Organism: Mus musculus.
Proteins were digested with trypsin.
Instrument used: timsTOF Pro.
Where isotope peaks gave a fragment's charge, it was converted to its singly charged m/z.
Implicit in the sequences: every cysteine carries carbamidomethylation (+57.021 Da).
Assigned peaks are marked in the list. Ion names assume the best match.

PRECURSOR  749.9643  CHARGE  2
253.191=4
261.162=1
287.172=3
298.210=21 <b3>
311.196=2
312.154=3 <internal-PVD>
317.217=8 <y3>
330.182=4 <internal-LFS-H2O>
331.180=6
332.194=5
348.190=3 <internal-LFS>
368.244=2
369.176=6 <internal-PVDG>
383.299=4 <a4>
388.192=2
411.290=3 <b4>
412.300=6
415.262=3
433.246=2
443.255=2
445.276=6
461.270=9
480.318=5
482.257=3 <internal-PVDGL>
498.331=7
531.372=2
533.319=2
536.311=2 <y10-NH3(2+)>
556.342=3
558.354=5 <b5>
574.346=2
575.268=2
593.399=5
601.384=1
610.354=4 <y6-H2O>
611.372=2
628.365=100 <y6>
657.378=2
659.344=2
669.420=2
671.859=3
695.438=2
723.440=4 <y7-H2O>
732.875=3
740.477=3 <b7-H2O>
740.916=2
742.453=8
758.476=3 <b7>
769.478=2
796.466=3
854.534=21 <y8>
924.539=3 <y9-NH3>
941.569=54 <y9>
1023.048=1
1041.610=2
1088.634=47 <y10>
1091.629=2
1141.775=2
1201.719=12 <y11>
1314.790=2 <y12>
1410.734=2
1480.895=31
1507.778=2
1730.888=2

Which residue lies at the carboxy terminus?
The residue is lysine (K).

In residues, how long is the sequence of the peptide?
14 residues.

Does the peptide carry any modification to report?
No modification to report.

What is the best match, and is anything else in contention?
1) ALLLFSIIPVDGLK 99%